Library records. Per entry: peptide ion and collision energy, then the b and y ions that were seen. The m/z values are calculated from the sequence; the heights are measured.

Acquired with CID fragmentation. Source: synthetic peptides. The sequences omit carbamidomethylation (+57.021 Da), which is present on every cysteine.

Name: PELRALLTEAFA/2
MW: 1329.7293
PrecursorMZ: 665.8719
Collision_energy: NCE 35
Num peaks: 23
227.103 20 b2
237.123 70 y2
308.160 20 y3
340.187 10 b3
397.250 10 b7 2+
437.203 20 y4
447.774 40 b8 2+
496.288 40 b4
512.295 190 b9 2+
538.251 60 y5
547.814 999 b10 2+
552.824 20 y10 2+
567.325 50 b5
617.346 10 y11 2+
621.348 529 b11 2+
651.335 50 y6
680.409 110 b6
793.493 220 b7
894.541 110 b8
991.557 10 y9
1023.583 110 b9
1094.620 350 b10
1104.641 20 y10

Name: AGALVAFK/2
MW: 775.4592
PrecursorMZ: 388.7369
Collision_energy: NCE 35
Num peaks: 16
129.066 260 b2
147.113 100 y1
200.103 330 b3
289.189 30 y5 2+
294.181 190 y2
313.187 380 b4
324.708 250 y6 2+
353.218 80 y7 2+
365.218 579 y3
412.255 330 b5
464.287 999 y4
483.293 140 b6
577.371 629 y5
630.361 110 b7
648.408 719 y6
705.429 300 y7

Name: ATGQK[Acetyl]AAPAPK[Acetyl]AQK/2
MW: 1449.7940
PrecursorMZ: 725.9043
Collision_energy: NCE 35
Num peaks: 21
346.208 30 y3
358.172 10 b4
528.278 100 b5
547.322 20 y10 2+
599.315 170 b6
611.351 20 y11 2+
613.367 310 y5
639.862 70 y12 2+
652.852 110 b13 2+
670.352 260 b7
684.404 20 y6
690.386 20 y13 2+
767.405 10 b8
781.457 999 y7
838.442 180 b9
852.494 440 y8
923.531 300 y9
1093.636 80 y10
1105.600 40 b11
1176.637 40 b12
1304.696 40 b13

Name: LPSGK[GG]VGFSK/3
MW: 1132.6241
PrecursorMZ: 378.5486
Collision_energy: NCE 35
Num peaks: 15
211.144 50 b2
219.621 10 y4 2+
234.145 40 y2
269.155 30 y5 2+
299.171 110 b5 2+
348.706 240 b6 2+
355.198 10 b4
390.224 10 y6 2+
418.735 20 y7 2+
438.235 310 y4
450.751 20 b8 2+
462.251 150 y8 2+
510.777 999 y9 2+
537.303 90 y5
597.336 30 b5

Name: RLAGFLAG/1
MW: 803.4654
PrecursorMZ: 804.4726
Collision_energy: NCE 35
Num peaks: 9
270.192 50 b2
341.230 70 b3
398.251 130 b4
407.229 20 y4
535.287 20 y6
545.319 240 b5
648.372 90 y7
658.404 360 b6
729.441 999 b7

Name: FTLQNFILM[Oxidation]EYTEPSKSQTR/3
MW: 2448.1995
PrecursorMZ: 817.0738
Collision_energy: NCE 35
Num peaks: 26
249.123 20 b2
402.222 50 y7 2+
466.743 20 y8 2+
490.266 40 b4
491.257 30 y4
517.267 30 y9 2+
598.799 50 y10 2+
604.309 40 b5
663.320 50 y11 2+
706.384 50 y6
736.838 110 y12 2+
751.377 50 b6
793.380 380 y13 2+
803.437 80 y7
849.922 509 y14 2+
864.461 10 b7
923.456 430 y15 2+
932.480 20 y8
977.545 20 b8
980.478 999 y16 2+
1033.527 30 y9
1044.507 569 y17 2+
1101.049 549 y18 2+
1124.581 20 b9
1151.573 80 y19 2+
1196.591 10 y10

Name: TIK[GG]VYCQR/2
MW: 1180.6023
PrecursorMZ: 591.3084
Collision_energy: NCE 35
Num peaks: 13
215.139 30 b2
303.178 30 y2
457.277 310 b3
463.208 160 y3
484.243 999 y6 2+
540.785 40 y7 2+
556.345 140 b4
626.271 370 y4
719.409 60 b5
725.340 450 y5
879.439 20 b6
967.478 170 y6
1007.498 30 b7

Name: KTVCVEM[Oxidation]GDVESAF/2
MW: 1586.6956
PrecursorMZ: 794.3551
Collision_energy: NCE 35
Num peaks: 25
237.123 10 y2
324.155 40 y3
329.218 30 b3
453.198 60 y4
489.249 40 b4
518.726 10 b9 2+
552.266 40 y5
568.260 30 b10 2+
588.317 170 b5
632.781 60 b11 2+
667.293 180 y6
676.297 240 b12 2+
711.816 999 b13 2+
717.360 90 b6
724.315 50 y7
864.395 70 b7
871.350 70 y8
921.417 20 b8
1000.393 90 y9
1036.444 70 b9
1099.461 30 y10
1135.512 150 b10
1259.492 40 y11
1264.555 200 b11
1351.587 50 b12

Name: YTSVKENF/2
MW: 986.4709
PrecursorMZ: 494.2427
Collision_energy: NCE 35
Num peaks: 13
166.086 60 y1
265.118 380 b2
280.129 10 y2
362.187 20 y6 2+
411.703 90 b7 2+
412.711 30 y7 2+
451.219 20 b4
537.267 80 y4
636.335 50 y5
708.356 20 b6
723.367 999 y6
822.399 120 b7
824.415 80 y7